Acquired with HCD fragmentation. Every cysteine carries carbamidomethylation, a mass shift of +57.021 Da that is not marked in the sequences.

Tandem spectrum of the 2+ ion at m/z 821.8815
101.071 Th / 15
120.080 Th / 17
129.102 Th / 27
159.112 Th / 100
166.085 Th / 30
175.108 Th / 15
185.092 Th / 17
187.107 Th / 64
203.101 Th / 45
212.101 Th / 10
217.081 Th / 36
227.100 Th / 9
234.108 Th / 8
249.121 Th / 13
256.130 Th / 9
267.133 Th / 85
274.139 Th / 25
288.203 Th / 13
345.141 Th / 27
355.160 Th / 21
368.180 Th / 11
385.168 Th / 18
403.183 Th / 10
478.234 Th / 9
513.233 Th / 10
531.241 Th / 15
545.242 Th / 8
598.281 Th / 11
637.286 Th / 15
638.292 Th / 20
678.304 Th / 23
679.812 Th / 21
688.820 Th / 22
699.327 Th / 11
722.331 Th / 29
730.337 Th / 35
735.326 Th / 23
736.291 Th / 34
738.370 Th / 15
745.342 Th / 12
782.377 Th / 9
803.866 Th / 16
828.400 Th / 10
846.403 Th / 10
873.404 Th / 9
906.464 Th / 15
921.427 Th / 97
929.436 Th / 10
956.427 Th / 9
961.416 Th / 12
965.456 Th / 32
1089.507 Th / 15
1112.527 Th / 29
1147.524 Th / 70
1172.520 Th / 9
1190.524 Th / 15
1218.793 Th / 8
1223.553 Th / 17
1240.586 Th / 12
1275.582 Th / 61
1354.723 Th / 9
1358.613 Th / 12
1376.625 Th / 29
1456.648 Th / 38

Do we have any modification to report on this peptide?
No modification to report.

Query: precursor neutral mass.
The neutral mass is 1641.748 Da, from (m/z − 1.00728) × 2.

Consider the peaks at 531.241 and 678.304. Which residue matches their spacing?
A residue mass of 147.068, that of phenylalanine (F), matches the observed gap of 147.063.

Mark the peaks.
166.085 [y1], 267.133 [y2], 368.180 [y3], 722.331 [y6], 965.456 [y8], 1112.527 [y9], 1240.586 [y10], 1456.648 [y12], 187.107 [b2], 274.139 [b3], 403.183 [b4], 531.241 [b5], 678.304 [b6], 921.427 [b8], 1147.524 [b10], 1275.582 [b11], 638.292 [b11²⁺], 1376.625 [b12], 688.820 [b12²⁺], 249.121 [y2-H2O], 478.234 [y4-H2O], 1223.553 [y10-NH3], 256.130 [b3-H2O], 385.168 [b4-H2O], 513.233 [b5-H2O], 1358.613 [b12-H2O], 679.812 [b12-H2O²⁺], 730.337 [b13-H2O²⁺], 159.112 [a2], 175.108 [int. TT-CO], 185.092 [int. TT-H2O], 203.101 [int. TT], 217.081 [int. SE], 227.100 [int. PE], 345.141 [int. SEQ], 355.160 [int. PEQ], 101.071 [imm Q], 120.080 [imm F]

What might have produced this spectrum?
SVSEQFKDPEQTTF (0.99)

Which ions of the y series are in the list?
y1, y2, y3, y6, y8, y9, y10 and y12.